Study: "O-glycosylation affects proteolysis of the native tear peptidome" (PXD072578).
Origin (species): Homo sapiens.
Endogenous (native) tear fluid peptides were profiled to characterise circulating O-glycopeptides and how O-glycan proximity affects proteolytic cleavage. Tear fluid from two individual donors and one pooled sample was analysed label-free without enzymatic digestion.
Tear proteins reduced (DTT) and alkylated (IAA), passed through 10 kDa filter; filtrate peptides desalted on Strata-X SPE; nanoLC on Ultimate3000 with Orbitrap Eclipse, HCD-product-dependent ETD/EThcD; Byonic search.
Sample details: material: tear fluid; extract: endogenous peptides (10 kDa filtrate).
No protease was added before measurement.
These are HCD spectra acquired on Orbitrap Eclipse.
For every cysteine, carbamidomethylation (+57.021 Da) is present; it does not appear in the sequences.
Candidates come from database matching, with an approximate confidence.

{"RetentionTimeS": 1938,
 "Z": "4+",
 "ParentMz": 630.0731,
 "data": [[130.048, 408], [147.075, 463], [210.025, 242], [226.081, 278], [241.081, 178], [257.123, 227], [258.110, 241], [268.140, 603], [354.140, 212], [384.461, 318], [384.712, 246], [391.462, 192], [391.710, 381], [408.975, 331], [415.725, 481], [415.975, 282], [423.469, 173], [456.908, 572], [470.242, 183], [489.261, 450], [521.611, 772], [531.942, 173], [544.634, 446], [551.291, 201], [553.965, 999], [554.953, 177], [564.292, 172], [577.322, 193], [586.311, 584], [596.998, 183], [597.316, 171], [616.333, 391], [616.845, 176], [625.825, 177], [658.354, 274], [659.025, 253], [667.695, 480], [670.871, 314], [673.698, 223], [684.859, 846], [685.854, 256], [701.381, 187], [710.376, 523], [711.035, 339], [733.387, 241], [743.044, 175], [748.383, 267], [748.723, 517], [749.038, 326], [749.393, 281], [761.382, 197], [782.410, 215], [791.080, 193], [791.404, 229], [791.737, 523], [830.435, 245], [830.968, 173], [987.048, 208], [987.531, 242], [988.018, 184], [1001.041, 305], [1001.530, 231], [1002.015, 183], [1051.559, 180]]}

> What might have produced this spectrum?
(-17.03)-QRPPKPGGHHRHPPPPPFQNQQ
Confidence in the match: 0.99
Could also be: n/a

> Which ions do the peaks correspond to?
y1-NH3 at 130.048, y1 at 147.075, y2-H2O at 257.123, y2-NH3 at 258.110, b2 at 268.140, b12+++ at 456.908, int PPFQ at 470.242, b13+++ at 489.261, b14+++ at 521.611, b15+++ at 553.965, b16+++ at 586.311, b11++ at 616.333, prec-NH3++++ at 625.825, b18+++ at 667.695, b12++ at 684.859, b19+++ at 710.376, b13++ at 733.387, b20+++ at 748.383, b20+++ M+1 at 748.723, b21+++ at 791.080, b15++ at 830.435, b18++ at 1001.041

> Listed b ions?
b2, b11, b12, b13, b14, b15, b16, b18, b19, b20 and b21.